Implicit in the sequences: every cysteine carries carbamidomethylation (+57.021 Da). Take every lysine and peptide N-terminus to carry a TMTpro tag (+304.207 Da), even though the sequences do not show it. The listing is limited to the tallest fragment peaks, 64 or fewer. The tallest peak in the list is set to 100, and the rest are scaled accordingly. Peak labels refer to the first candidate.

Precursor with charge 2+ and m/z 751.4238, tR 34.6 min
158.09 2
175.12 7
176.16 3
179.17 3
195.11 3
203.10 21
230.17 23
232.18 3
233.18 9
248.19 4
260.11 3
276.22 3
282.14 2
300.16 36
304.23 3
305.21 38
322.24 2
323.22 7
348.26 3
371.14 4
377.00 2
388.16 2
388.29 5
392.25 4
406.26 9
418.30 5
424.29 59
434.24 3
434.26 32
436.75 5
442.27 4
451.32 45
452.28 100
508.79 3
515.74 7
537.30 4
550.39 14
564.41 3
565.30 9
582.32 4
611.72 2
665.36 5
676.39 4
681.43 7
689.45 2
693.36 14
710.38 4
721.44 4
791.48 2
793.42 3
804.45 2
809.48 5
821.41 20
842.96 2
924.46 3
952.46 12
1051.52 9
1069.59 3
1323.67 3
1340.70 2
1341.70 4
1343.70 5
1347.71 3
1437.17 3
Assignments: 451.32 is y1 +K, 550.39 is y2 +V, 681.43 is y3 +M, 809.48 is y4 +Q, 434.26 is b1 +E, 565.30 is b2 +M, 693.36 is b3 +Q, 821.41 is b4 +Q, 952.46 is b5 +M, 1051.52 is b6 +V, 791.48 is y4-H2O, 406.26 is a1, 537.30 is a2, 665.36 is a3, 793.42 is a4, 924.46 is a5, 388.16 is int MQQ, 305.21 is cleaved tag
Putative IDs: {"EMQQMVK": 0.99}
Formula: C52[13C]14H114N12[15N]4O18S2; Calculated monoisotopic mass: 1500.8290 Da; Intensity explained: 37%; Bond coverage: 6 of 6; Source protein: 1-phosphatidylinositol 4,5-bisphosphate phosphodiesterase beta-4 (Plcb4, Q9QW07); Protein positions: 1156-1162; Taxon: Rattus norvegicus; Observed mass: 1500.833 Da; Order not fixed by the main ion series: none

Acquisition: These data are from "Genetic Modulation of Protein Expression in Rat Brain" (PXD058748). Source species: Rattus norvegicus. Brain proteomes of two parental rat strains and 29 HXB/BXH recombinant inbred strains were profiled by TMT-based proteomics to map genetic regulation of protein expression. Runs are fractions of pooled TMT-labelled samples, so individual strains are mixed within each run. Conditions of this sample: material: whole brain. Proteins were proteolysed with trypsin. Spectra from Orbitrap Fusion, fragmentation method HCD.